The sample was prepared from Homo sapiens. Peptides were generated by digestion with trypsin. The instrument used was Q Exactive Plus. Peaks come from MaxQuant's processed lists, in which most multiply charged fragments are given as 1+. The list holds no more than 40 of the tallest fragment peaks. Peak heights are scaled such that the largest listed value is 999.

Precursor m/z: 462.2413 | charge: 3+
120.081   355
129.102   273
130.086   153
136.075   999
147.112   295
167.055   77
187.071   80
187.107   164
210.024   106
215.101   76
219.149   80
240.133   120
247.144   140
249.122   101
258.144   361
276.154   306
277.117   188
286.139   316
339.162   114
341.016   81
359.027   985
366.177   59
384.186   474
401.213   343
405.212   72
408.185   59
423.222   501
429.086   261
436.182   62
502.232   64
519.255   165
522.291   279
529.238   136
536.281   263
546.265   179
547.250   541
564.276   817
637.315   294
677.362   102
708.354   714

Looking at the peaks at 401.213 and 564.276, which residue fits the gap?
The residue matching the gap of 163.063 is tyrosine (Y), residue mass 163.063.

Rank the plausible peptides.
KGTNYLADVFEK
Match probability: 0.99

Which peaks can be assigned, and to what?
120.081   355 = immonium F
129.102   273 = y1-18
130.086   153 = y1-17
136.075   999 = immonium Y
147.112   295 = y1
167.055   77 = unknown
187.071   80 = AD internal
187.107   164 = DV-28 internal
210.024   106 = unknown
215.101   76 = DV internal
219.149   80 = VF-28 internal
240.133   120 = unknown
247.144   140 = VF internal
249.122   101 = FE-28 internal
258.144   361 = y2-18
276.154   306 = y2
277.117   188 = FE internal
286.139   316 = ADV internal
339.162   114 = unknown
341.016   81 = unknown
359.027   985 = unknown
366.177   59 = unknown
384.186   474 = b4-17
401.213   343 = b4
405.212   72 = y3-18
408.185   59 = unknown
423.222   501 = y3
429.086   261 = unknown
436.182   62 = GTNY internal
502.232   64 = unknown
519.255   165 = unknown
522.291   279 = y4
529.238   136 = unknown
536.281   263 = a5
546.265   179 = b5-18
547.250   541 = b5-17
564.276   817 = b5
637.315   294 = y5
677.362   102 = b6
708.354   714 = y6